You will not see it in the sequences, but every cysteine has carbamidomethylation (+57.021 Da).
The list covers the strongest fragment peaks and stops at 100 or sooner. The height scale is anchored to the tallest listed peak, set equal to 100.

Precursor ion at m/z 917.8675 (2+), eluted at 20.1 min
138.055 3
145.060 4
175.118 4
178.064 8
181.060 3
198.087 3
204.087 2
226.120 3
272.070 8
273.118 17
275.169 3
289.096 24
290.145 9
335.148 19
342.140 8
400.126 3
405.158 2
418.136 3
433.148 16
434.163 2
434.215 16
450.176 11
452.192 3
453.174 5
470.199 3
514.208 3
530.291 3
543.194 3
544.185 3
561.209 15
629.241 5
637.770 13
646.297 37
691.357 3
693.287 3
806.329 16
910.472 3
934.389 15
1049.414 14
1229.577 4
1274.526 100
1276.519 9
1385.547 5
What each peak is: 145.060 -> b2+, 175.118 -> y1+, 226.120 -> int. QP, 273.118 -> b3+, 289.096 -> int. QC, 335.148 -> y2+, 405.158 -> a4+, 433.148 -> b4+, 434.215 -> y3+, 514.208 -> int. QCQP, 543.194 -> b5-H2O+, 544.185 -> b5-NH3+, 561.209 -> b5+, 637.770 -> y10++, 646.297 -> y5+, 693.287 -> y11-NH3++, 806.329 -> y6+, 934.389 -> y7+, 1049.414 -> y8+, 1274.526 -> y10+, 1385.547 -> y11-NH3+
Proposed peptide: SGQCQPQDQCPDVCR, secure
Precursor error: +0.7 ppm; Explained intensity: 76%; Backbone bonds with an ion: 11 of 14; Precursor neutral mass: 1833.720 Da; Order not shown by the fragments: S1-G2, P6-Q7, P11-D12

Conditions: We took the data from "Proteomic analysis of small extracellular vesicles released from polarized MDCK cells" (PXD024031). Sample: Canis lupus familiaris. The enzyme used for digestion was trypsin. Data were collected on Q Exactive.